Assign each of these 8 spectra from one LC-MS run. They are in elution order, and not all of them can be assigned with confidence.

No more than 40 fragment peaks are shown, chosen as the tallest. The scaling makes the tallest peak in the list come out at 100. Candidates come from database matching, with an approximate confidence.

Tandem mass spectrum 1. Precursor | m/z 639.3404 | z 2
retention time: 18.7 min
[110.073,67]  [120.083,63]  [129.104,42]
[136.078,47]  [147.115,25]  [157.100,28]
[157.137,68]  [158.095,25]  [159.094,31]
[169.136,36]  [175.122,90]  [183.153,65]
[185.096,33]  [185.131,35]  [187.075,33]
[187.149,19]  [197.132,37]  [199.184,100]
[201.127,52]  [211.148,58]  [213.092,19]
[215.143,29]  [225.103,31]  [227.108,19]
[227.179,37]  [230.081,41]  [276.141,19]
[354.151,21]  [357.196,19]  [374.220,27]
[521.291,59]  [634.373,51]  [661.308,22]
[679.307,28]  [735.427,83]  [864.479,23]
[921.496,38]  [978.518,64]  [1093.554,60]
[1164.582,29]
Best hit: LAN[Deamidated]GGETLFQAR
Probability correct: 0.75
Could also be: LANGGETLFQAR with an M+1 precursor (0.15)
The 1 Da shift has two readings: isotope or deamidation.
Protein: Spectrin beta chain (CSKR_100645, A0A419PFY3)
Taxon: Clonorchis sinensis
Ions assigned (top candidate): 120.083 is imm F, 157.137 is a2+, 158.095 is y1-NH3+, 175.122 is y1+, 185.131 is b2+, 230.081 is N[Deamidated]GG internal, 357.196 is y3-NH3+, 374.220 is y3+, 521.291 is y4+, 634.373 is y5+, 735.427 is y6+, 864.479 is y7+, 921.496 is y8+, 978.518 is y9+, 1093.554 is y10+, 1164.582 is y11+

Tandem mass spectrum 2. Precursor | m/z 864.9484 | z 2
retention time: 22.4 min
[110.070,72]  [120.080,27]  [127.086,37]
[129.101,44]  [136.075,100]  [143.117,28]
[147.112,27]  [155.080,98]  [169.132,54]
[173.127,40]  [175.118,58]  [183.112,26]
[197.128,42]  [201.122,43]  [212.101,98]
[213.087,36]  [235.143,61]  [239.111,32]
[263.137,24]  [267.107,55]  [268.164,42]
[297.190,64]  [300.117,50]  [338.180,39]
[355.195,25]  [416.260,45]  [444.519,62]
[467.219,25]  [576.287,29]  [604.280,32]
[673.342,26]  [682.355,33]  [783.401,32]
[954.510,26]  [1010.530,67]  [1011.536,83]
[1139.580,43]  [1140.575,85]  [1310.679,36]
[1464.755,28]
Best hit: VYGPGLEGGLTHELQR with an M+3 precursor
Probability correct: 0.90
Modifications: none
Protein: Filamin (CLF_101494, G7Y5W0)
Taxon: Clonorchis sinensis
Ions assigned: 110.070 is imm H, 136.075 is imm Y, 175.118 is y1+, 212.101 is GPG internal, 235.143 is a2+, 263.137 is b2+, 268.164 is PGL internal, 416.260 is y3+, 682.355 is y5+, 783.401 is y6+, 1010.530 is y9+, 1011.536 is y9+ isotope, 1139.580 is y10+, 1140.575 is y10+ isotope

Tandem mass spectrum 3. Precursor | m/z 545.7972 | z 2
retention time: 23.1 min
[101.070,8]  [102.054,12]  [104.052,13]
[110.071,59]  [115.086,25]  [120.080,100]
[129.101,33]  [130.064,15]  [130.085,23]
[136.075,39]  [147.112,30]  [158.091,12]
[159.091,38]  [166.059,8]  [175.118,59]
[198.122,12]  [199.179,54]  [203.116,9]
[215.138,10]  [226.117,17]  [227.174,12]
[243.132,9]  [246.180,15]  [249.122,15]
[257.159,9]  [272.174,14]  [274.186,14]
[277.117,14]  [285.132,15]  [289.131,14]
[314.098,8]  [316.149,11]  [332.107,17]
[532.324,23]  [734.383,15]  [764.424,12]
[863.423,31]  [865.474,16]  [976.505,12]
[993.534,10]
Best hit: PQTTFEIVR
Probability correct: 0.99
Modifications: none
Error: -1.8 ppm
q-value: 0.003
Ions assigned: 101.070 is imm Q, 102.054 is imm E, 120.080 is imm F, 158.091 is y1-NH3+, 175.118 is y1+, 198.122 is a2+, 226.117 is b2+, 257.159 is y2-NH3+, 274.186 is y2+, 764.424 is y6+, 865.474 is y7+, 976.505 is y8-NH3+, 993.534 is y8+

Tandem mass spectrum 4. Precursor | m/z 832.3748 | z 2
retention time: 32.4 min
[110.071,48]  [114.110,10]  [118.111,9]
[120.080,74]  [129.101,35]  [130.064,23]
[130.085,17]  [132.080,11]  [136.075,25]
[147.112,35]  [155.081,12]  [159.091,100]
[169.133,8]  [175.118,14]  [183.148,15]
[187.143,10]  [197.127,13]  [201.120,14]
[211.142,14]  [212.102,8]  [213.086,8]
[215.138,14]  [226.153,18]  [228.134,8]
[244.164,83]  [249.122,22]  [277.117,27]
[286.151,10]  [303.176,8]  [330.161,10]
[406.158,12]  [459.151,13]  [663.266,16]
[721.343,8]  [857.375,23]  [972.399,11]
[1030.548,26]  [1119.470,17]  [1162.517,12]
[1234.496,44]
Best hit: FDDERIPMDDWPK
Probability correct: 0.85
Modifications: none
Error: +0.1 ppm
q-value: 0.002
Ions assigned: 120.080 is imm F, 129.101 is y1-H2O+, 130.085 is y1-NH3+, 147.112 is y1+, 159.091 is imm W, 183.148 is IP-CO internal, 211.142 is IP internal, 226.153 is y2-H2O+, 244.164 is y2+, 286.151 is ER internal, 459.151 is PMDD internal, 663.266 is b5+, 1119.470 is b9+, 1234.496 is b10+

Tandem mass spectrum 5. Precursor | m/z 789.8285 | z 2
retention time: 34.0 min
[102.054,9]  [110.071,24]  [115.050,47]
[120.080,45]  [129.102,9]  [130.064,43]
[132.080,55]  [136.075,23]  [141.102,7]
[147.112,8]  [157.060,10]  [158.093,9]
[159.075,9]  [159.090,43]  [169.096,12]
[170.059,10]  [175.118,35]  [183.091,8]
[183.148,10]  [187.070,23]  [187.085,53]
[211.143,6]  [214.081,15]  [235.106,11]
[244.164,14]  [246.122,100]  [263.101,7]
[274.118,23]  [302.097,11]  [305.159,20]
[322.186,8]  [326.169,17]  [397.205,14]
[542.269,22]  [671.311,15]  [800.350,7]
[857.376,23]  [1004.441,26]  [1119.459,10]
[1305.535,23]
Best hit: SWGEDFGEEGYFR
Probability correct: 0.98
Modifications: none
Error: +0.1 ppm
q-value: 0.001
Ions assigned: 102.054 is imm E, 120.080 is imm F, 136.075 is imm Y, 158.093 is y1-NH3+, 159.075 is GE-CO internal, 159.090 is imm W, 175.118 is y1+, 187.070 is GE internal, 235.106 is DF-CO internal, 246.122 is a2+, 263.101 is DF internal, 274.118 is b2+, 302.097 is GED internal, 305.159 is y2-NH3+, 322.186 is y2+, 542.269 is y4+, 671.311 is y5+, 800.350 is y6+, 857.376 is y7+, 1004.441 is y8+, 1119.459 is y9+, 1305.535 is y11+

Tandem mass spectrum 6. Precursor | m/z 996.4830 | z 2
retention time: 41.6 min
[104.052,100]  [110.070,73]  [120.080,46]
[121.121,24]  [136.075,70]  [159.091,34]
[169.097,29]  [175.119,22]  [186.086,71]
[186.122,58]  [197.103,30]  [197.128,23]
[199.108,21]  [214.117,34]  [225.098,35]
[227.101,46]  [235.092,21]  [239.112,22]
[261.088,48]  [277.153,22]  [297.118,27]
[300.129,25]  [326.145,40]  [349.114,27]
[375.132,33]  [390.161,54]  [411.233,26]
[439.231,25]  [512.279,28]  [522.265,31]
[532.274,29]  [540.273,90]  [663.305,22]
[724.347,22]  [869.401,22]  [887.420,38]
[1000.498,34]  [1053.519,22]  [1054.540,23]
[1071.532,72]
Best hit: ITSHTPSYLAMMENANVL
Probability correct: 0.90
Modifications: none
Error: +1.1 ppm
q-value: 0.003
Protein: Fructose-bisphosphate aldolase (CSKR_113606, A0A8T1MDJ1)
Taxon: Clonorchis sinensis
Ions assigned: 104.052 is imm M, 110.070 is imm H, 136.075 is imm Y, 197.128 is b2-H2O+, 300.129 is NAN internal, 326.145 is TSH internal, 375.132 is MEN internal, 411.233 is a4+, 439.231 is b4+, 512.279 is a5+, 522.265 is b5-H2O+, 532.274 is PSYLA internal, 540.273 is b5+, 724.347 is b7+, 869.401 is b8-H2O+, 887.420 is b8+, 1000.498 is b9+, 1053.519 is b10-H2O+, 1071.532 is b10+

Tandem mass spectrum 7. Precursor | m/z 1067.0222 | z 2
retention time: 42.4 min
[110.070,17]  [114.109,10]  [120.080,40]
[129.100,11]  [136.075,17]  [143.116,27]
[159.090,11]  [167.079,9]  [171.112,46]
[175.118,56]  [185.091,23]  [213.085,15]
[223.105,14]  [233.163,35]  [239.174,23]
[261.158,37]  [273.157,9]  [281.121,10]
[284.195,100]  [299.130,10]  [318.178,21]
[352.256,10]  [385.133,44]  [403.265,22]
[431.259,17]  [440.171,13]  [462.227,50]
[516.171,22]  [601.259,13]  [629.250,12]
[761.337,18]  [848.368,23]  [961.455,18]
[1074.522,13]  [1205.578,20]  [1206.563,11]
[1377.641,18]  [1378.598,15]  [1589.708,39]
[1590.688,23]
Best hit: GIIFLPDGDMIISPSDTADR
Probability correct: 0.99
Modifications: none
Error: -7.6 ppm
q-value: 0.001
Ions assigned: 120.080 is imm F, 143.116 is a2+, 167.079 is SP-H2O internal, 171.112 is b2+, 175.118 is y1+, 185.091 is SP internal, 213.085 is PD internal, 233.163 is IF-CO internal, 261.158 is IF internal, 284.195 is b3+, 385.133 is PDGD internal, 403.265 is a4+, 431.259 is b4+, 462.227 is y4+, 516.171 is PDGDM internal, 761.337 is y7+, 848.368 is y8+, 961.455 is y9+, 1074.522 is y10+, 1205.578 is y11+, 1377.641 is y13+, 1589.708 is y15+

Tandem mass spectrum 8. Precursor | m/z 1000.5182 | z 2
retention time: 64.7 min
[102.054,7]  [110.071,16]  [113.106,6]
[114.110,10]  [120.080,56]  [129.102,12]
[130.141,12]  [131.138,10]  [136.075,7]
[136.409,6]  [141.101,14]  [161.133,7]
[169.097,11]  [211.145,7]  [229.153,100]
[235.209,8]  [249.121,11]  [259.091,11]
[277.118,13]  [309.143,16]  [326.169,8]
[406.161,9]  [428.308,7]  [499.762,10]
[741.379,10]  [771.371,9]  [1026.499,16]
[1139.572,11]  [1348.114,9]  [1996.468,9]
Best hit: APLSKDEVDALFEELNPL
Probability correct: 0.90
Modifications: none
Error: +3.4 ppm
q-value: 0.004
Protein: Myoglobin (CSKR_112293, Q8T6J8)
Taxon: Clonorchis sinensis
Ions assigned: 102.054 is imm E, 120.080 is imm F, 141.101 is a2+, 169.097 is b2+, 229.153 is y2+, 249.121 is FE-CO internal, 259.091 is EE internal, 277.118 is FE internal, 326.169 is y3-NH3+, 406.161 is FEE internal, 741.379 is b7+, 1026.499 is b10+, 1139.572 is b11+

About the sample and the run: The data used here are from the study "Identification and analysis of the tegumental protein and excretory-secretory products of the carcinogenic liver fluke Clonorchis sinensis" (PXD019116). Species listed for the study: Rattus norvegicus and Clonorchis sinensis. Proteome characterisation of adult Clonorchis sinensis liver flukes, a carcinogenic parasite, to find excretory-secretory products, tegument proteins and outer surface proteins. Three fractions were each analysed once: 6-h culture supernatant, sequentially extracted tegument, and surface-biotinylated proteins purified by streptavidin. Proteins in urea lysis buffer were acetone precipitated, reduced, alkylated and trypsin digested, then desalted on Strata X SPE. NanoLC (EASY-nLC 1000, C18) coupled to an LTQ Orbitrap Elite, data-dependent top-20 HCD. The sample: time: adult stage. Cleaved with trypsin. Acquired on LTQ Orbitrap Elite.